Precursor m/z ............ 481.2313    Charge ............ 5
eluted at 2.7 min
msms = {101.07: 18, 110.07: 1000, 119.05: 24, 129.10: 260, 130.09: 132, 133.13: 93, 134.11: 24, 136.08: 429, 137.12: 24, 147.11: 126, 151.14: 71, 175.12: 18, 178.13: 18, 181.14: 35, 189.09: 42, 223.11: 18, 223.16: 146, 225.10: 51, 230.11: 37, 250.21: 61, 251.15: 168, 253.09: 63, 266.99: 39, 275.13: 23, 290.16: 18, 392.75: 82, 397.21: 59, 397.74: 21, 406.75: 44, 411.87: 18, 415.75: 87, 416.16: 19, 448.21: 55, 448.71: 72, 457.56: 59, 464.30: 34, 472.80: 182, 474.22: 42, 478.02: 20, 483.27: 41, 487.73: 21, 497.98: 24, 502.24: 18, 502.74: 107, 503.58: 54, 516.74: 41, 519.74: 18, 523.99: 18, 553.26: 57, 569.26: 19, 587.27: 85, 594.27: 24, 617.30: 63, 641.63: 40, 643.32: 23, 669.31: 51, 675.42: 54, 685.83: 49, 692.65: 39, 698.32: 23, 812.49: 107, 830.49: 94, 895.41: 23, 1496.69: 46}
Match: HLTQYHDHHKDRHQGDSYK
Estimated probability: 99%
Mass error: +5.9 ppm
Intensity explained: 64%
Backbone bonds with an ion: 11 of 18
Protein match: Chromodomain-helicase-DNA-binding protein 1 (CHD1, O14646)
Organism: Homo sapiens
Order taken from the database: H1-L2, T3-Q4, H6-D7, D11-Q14, G15-D16
Peak assignments: imm(Q) = 101.07, imm(H) = 110.07, y1-H2O = 129.10, y1-NH3 = 130.09, imm(Y) = 136.08, y1 = 147.11, a2 = 223.16, int HD-CO = 225.10, int TQ = 230.11, b2 = 251.15, int HD = 253.09, int HH = 275.13, y3 = 397.21, y10+++ = 411.87, int YHD = 416.16, b7++ = 448.21, y11+++ = 457.56, b8++ = 516.74, y9++ = 553.26, y5 = 569.26, y14+++ = 587.27, y10++ = 617.30, y15+++ = 641.63, b5 = 643.32, b16+++ = 669.31, y11++ = 685.83, b17+++ = 698.32, b7 = 895.41

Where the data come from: The sample derives from Homo sapiens. Triple SILAC (Lys0/Arg0, Lys4/Arg6, Lys8/Arg10) labelling; phosphopeptides enriched by SCX fractionation with TiO2 or by phosphotyrosine immunoprecipitation; proteome fractionated into 10 fractions; TrkA interactome pull-down; LC-MS/MS on Q Exactive. Sample details: strain: SH-SY5Y; material: cells; genotype: tetracycline-inducible TrkA expression, induced; treatment: NGF, unstimulated control (SILAC mix); method: Q Exactive, triple SILAC labelling; extract: whole proteome, fractionated; silac time points: 0, 24, 48 h; fraction: F1. The digestion used trypsin. The data were collected using HCD fragmentation.